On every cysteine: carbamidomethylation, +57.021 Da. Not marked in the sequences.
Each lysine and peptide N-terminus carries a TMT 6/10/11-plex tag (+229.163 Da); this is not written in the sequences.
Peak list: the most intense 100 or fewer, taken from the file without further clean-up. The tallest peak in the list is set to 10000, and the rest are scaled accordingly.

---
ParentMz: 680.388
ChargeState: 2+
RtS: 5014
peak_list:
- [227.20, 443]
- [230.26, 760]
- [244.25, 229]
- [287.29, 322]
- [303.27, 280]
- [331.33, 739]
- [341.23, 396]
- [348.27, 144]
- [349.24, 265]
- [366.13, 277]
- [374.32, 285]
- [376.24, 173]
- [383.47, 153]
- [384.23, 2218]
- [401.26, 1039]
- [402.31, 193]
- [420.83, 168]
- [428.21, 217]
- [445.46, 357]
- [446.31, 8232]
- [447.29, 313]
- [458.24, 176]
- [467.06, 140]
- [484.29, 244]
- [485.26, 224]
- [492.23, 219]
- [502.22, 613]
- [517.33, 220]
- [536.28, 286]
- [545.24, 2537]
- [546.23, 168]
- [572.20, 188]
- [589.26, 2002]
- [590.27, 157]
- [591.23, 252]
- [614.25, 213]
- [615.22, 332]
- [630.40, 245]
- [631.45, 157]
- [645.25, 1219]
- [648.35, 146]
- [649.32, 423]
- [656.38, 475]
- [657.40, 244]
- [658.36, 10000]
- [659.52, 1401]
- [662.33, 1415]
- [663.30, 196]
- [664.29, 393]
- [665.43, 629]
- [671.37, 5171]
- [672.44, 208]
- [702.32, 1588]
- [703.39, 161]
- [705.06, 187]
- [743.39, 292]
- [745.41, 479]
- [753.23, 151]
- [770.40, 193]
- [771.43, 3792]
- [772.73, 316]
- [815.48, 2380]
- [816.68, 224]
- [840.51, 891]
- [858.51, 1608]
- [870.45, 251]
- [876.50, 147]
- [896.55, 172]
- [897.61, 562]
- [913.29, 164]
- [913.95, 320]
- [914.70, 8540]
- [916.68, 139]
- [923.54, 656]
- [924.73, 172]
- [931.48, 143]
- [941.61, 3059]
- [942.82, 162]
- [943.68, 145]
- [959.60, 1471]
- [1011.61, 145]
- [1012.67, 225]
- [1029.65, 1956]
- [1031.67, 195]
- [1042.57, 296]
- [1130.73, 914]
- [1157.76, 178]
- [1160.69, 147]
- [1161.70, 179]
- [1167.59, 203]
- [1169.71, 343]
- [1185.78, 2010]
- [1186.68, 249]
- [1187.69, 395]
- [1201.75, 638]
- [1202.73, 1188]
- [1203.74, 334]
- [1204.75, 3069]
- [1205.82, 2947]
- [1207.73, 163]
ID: TDVLISTPER (99%)
PTMs: only the fixed ones
Elemental formula: C56[13C]4H103N14[15N]O20
Bond coverage: 8 of 9
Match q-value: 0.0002
From protein: RNA helicase (PAPYR_12712, A0ABQ8U823)
Neutral mass: 1358.761 Da
Residues the ladder does not order: P8-E9
What each peak is: y3 401.26; y4 502.22; y5 589.26; y6 702.32; y7 815.48; y8 914.70; y9 1029.65; b1 331.33; b2 446.31; b3 545.24; b4 658.36; b5 771.43; b6 858.51; b7 959.60; b9 1185.78; y3-NH3 384.23; y4-H2O 484.29; y8-NH3 897.61; b2-H2O 428.21; b6-H2O 840.51; b7-H2O 941.61; b9-H2O 1167.59; a1 303.27; a3 517.33; a4 630.40; precursor-H2O++ 671.37; y3 M+1 402.31; b2 M+1 447.29; b3 M+1 546.23; y5 M+1 590.27; b4 M+1 659.52; y6 M+1 703.39; y7 M+1 816.68; b9 M+1 1186.68

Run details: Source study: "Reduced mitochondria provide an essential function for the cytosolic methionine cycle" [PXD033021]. The sample originates from Paratrimastix pyriformis. Sample details: material: cells; tmt channels: differential centrifugation subcellular fractions (LOPIT). Protease used: trypsin. How were the spectra acquired? On Orbitrap Fusion, using CID. Fragment tolerance: 0.5 m/z.